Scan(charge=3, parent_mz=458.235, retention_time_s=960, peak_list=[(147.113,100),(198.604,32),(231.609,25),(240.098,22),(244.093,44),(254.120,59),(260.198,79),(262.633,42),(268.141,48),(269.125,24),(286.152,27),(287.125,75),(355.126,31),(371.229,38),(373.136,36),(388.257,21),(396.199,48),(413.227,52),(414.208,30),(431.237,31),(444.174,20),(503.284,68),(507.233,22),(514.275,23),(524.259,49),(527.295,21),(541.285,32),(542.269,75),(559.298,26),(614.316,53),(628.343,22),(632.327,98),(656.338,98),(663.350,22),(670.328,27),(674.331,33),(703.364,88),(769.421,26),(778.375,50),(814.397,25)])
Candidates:
* ERQQQAEDQLK 0.99
Modifications: none
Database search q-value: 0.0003
Species: Danio rerio
Neutral mass: 1371.683 Da
Ion assignments: y1 (147.113); y5 (632.327); y6 (703.364); y2 (260.198); b4 (542.269); y4 (503.284); y5-18 (614.316); internal RQQ (413.227); b4-18 (524.259); b3-18 (396.199); b2-18 (268.141); internal DQ (244.093); b4-18^2 (262.633); y3-17 (371.229); internal EDQ (373.136); internal RQQQ (541.285); b3-18^2 (198.604); internal EDQ-18 (355.126); b3 (414.208); b2 (286.152); b5 (670.328); y7-17 (814.397); b2-17 (269.125); a4 (514.275); y3 (388.257); internal QAED (444.174)

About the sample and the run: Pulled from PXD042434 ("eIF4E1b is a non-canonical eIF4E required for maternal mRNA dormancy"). The sample under study is from Danio rerio. Protein digestion was performed with trypsin. The fragmentation method was HCD.